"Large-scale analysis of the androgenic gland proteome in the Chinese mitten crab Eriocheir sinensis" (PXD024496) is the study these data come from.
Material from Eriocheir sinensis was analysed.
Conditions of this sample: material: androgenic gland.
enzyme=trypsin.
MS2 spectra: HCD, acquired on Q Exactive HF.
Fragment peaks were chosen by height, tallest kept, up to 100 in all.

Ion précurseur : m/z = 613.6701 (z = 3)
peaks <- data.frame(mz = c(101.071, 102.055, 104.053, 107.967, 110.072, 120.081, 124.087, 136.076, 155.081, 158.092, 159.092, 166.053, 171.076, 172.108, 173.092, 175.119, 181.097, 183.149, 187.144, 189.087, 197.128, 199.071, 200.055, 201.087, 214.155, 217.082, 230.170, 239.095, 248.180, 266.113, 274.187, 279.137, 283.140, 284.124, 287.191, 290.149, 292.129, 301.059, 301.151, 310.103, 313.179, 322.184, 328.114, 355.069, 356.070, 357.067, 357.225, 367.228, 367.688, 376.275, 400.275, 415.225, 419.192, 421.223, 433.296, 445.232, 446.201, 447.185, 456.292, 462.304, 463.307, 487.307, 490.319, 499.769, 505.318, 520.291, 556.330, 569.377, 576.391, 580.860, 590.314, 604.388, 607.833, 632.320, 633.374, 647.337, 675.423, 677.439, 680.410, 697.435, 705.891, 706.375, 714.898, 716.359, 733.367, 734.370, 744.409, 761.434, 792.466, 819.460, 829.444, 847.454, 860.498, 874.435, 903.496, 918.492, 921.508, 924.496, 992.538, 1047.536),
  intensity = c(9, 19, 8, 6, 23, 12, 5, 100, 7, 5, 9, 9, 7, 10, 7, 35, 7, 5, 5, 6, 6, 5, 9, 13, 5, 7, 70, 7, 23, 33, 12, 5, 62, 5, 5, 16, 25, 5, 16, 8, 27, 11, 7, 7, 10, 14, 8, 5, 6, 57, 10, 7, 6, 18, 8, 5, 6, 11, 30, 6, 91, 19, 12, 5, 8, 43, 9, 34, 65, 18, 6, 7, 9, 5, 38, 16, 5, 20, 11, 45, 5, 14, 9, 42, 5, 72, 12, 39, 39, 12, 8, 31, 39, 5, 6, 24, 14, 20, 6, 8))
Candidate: [+229.1629]-GLSC[+57.0215]SLAEN[+0.9840]TLSK[+229.1629]
Reliability: 0.99
Modified residues: a TMT 6/10/11-plex tag on the N-terminus, carbamidomethylation on C4, deamidation on N9 and a TMT 6/10/11-plex tag on K13; Molecular formula: C72[13C]8H137N17[15N]2O27S; Theoretical neutral mass: 1837.9861 Da; Intensity explained: 37%; Cleavages seen: 12 of 12; From protein: Peroxiredoxin-5 (Prx5, A0A7G3WD94); Location: 170-182; Order not fixed by the main ion series: none
What each peak is: y2 (463.307); b5 (734.370); tag ion (230.170); y3 (576.391); y1 (376.275); b5-H2O (716.359); y5 (792.466); b6 (847.454); b7 (918.492); y4 (677.439); immonium E (102.055); b3 (487.307); b4 (647.337); y6 (921.508); a5 (706.375); a6 (819.460); b2 (400.275); b6-H2O (829.444); b8 (1047.536); y6-H2O (903.496); y7 (992.538); b1 (287.191)